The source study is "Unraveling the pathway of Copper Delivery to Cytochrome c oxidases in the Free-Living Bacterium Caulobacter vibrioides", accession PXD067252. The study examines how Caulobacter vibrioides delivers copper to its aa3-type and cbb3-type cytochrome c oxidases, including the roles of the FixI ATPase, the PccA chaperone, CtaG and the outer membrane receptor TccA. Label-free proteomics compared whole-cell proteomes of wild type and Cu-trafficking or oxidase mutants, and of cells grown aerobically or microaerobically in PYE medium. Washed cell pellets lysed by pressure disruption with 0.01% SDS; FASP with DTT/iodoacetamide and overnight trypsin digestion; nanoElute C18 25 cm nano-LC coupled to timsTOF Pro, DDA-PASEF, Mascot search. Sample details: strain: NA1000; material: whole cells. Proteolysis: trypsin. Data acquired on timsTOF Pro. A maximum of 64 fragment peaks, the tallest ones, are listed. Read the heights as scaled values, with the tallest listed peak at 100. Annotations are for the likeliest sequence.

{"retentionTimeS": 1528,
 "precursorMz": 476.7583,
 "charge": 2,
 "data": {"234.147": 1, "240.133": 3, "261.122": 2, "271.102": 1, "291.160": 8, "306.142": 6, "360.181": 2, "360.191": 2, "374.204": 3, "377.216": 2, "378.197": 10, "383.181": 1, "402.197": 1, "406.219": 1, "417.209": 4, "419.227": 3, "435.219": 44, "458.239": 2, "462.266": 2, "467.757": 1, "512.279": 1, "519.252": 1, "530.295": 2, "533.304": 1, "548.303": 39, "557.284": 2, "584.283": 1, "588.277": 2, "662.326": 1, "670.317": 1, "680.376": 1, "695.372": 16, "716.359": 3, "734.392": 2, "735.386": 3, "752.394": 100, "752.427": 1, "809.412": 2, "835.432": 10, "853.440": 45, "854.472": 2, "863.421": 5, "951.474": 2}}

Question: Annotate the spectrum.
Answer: 234.147: y2, 378.197: y4, 435.219: y5, 548.303: y6, 695.372: y7, 752.394: y8, 853.440: y9, 360.191: y4-18, 417.209: y5-18, 530.295: y6-18, 835.432: y9-18, 240.133: b3-18, 467.757: p-18^2, 306.142: internal TGF, 419.227: internal TGFL

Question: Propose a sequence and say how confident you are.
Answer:
1. VTGFLGSGSK, probability 99%

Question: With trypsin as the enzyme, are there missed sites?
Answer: None were missed.

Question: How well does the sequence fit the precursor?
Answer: The computed m/z is 476.7585; the error is therefore -0.5 ppm.